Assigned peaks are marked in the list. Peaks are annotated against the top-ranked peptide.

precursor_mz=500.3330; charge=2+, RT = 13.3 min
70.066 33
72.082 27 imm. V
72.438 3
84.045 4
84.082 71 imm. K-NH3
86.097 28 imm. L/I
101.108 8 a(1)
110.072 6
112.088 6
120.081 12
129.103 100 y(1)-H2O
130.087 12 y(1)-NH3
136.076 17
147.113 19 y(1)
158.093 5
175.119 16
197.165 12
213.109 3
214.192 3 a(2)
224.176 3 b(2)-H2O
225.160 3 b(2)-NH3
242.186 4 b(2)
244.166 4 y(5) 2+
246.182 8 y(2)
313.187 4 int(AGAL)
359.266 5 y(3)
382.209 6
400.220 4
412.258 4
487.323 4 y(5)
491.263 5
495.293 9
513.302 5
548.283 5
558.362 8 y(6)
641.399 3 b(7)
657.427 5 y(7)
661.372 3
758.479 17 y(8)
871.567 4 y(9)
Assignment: KITVAGALVK
Assignment confidence: secure, 99%
Modified residues: none
Elemental formula: C46H86N12O12
Monoisotopic mass: 998.6488 Da
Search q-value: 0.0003
Protein: Small ribosomal subunit protein uS4 (rpsD, A0A0K2G9P3)
Residues: 131-140

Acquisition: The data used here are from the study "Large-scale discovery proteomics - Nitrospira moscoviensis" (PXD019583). organism=Nitrospira moscoviensis. The sample: strain: M-1; genome: NZ_CP011801.1; material: cells; medium: NOB mineral salts medium with nitrite; setting: membrane bioreactor, steady state; extract: membrane protein fraction (DDM solubilised). Protein digestion was performed with trypsin. These spectra were measured on Q Exactive.